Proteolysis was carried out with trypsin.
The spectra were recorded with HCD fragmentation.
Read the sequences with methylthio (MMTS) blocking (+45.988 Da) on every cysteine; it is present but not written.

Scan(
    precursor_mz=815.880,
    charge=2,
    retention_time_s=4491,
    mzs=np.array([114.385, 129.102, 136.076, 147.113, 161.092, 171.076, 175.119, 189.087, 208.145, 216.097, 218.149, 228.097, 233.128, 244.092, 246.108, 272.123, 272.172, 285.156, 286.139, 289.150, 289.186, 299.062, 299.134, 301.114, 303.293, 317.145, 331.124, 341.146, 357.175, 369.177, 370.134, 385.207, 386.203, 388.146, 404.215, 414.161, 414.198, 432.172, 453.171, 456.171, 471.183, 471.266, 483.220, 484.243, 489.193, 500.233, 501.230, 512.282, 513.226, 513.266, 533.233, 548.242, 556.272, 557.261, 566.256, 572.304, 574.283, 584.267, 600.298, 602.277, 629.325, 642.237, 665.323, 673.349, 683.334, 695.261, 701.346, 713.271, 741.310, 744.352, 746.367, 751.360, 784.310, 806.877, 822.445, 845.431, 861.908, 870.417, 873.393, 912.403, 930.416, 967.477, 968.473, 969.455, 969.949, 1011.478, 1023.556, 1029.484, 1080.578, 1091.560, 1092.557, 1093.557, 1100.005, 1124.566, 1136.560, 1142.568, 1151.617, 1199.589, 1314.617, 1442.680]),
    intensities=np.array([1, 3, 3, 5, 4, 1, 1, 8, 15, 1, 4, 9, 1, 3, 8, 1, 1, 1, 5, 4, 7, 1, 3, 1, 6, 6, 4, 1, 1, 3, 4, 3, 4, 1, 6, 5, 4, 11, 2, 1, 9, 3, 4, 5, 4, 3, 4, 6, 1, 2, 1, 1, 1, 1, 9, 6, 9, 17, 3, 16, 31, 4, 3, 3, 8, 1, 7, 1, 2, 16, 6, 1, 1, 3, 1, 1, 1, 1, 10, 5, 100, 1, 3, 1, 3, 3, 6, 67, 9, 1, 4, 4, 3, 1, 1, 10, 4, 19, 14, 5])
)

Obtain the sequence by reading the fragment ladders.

Taking the precursor at m/z 815.880 with its charge of 2+, we get a neutral mass of 1629.745 Da.

The y series goes from the C-terminus, and its starting value is water plus a proton (19.018):
y1 147.113: +128.095 = K
y2 218.149: +71.036 = A
y3 289.186: +71.037 = A
y4 404.215: +115.029 = D
y6 572.304: +168.089 = a mass that would fit A + P
y7 629.325: +57.021 = G
y8 744.352: +115.027 = D
y9 873.393: +129.041 = E
y10 930.416: +57.023 = G
y11 1029.484: +99.068 = V
y12 1142.568: +113.084 = L/I
y13 1199.589: +57.021 = G
y14 1314.617: +115.028 = D
y(n) 1442.680: +128.063 = a mass that would fit Q, or A + G
Beyond the last y ion, up to the whole peptide (MH+): 188.07 = a mass that would fit G + M, or S + T

b ladder, starting at 1.007 for a proton, read from the N-terminus:
b2 189.087: +188.080 = a mass that would fit G + M, or S + T
b3 246.108: +57.021 = G
b4 317.145: +71.037 = A
b5 432.172: +115.027 = D
b6 489.193: +57.021 = G
b7 602.277: +113.084 = L/I
b8 701.346: +99.069 = V

So far the sequence reads {188.080}GADGLVGEDG{168.089}DAAK, with masses in place of the unread parts. Each L may be isoleucine.

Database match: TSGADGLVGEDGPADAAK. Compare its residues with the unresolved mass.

188.080 Da is TS, whose residues add up to 188.080.
168.089 Da is PA, whose residues add up to 168.090.
Total: 1629.748 Da calculated, 1629.745 Da from the precursor.

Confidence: almost certain, 99%
What each peak is: 129.102 = y1-H2O+; 147.113 = y1+; 161.092 = a2+; 171.076 = b2-H2O+; 189.087 = b2+; 216.097 = int(SGA); 218.149 = y2+; 228.097 = b3-H2O+; 244.092 = int(GAD); 246.108 = b3+; 286.139 = int(DGL); 289.150 = a4+; 289.186 = y3+; 299.134 = b4-H2O+; 301.114 = int(GADG); 317.145 = b4+; 331.124 = int(SGAD); 341.146 = int(DGPA); 357.175 = int(ADGL); 385.207 = int(DGLV); 386.203 = y4-H2O+; 404.215 = y4+; 414.161 = b5-H2O+; 432.172 = b5+; 471.183 = b6-H2O+; 489.193 = b6+; 572.304 = y6+; 574.283 = a7+; 584.267 = b7-H2O+; 600.298 = y13++; 602.277 = b7+; 629.325 = y7+; 673.349 = a8+; 683.334 = b8-H2O+; 701.346 = b8+; 744.352 = y8+; 806.877 = prec-H2O++; 873.393 = y9+; 912.403 = y10-H2O+; 930.416 = y10+; 1011.478 = y11-H2O+; 1029.484 = y11+; 1124.566 = y12-H2O+; 1142.568 = y12+; 1199.589 = y13+; 1314.617 = y14+; 1442.680 = y16+